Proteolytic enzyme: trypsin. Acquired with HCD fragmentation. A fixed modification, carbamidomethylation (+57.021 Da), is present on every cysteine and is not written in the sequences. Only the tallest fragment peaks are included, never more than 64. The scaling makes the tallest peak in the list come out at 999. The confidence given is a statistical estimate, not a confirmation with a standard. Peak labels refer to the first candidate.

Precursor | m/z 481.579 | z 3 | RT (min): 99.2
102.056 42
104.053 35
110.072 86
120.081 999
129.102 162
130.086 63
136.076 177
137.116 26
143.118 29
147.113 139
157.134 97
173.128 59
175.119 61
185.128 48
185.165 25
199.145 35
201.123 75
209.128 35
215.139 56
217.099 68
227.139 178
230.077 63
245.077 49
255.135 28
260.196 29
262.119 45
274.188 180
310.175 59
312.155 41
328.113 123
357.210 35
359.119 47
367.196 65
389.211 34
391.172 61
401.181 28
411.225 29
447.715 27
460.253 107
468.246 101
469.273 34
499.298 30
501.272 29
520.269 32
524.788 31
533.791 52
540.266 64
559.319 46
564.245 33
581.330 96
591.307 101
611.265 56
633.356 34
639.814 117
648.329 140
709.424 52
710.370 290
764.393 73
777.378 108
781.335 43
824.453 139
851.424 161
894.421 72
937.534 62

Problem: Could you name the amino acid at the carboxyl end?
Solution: Residue: lysine (K).

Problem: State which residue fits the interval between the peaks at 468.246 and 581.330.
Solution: The spacing of 113.084 matches leucine or isoleucine (L/I), whose residue mass is 113.084.

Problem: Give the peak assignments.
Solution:
* 147.11 = y1 +K
* 310.18 = y2 +Y
* 367.20 = y3 +G
* 468.25 = y4 +T
* 581.33 = y5 +L
* 709.42 = y6 +K
* 824.45 = y7 +D
* 937.53 = y8 +I
* 469.27 = y8(2+)
* 533.79 = y9(2+) +E
* 591.31 = y10(2+) +D
* 648.33 = y11(2+) +N
* 262.12 = b2 +FN
* 129.10 = y1-H2O
* 130.09 = y1-NH3
* 524.79 = y9-H2O(2+)
* 215.14 = internal-LT
* 230.08 = internal-ND
* 245.08 = internal-DE
* 359.12 = internal-NDE
* 102.06 = Imm-E
* 120.08 = Imm-F
* 136.08 = Imm-Y

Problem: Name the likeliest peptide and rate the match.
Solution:
#1 FNDEIDKLTGYK: 99%

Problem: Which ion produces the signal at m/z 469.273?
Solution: That peak, m/z 469.273, is y8(2+): the last 8 residues (IDKLTGYK), charge 2+.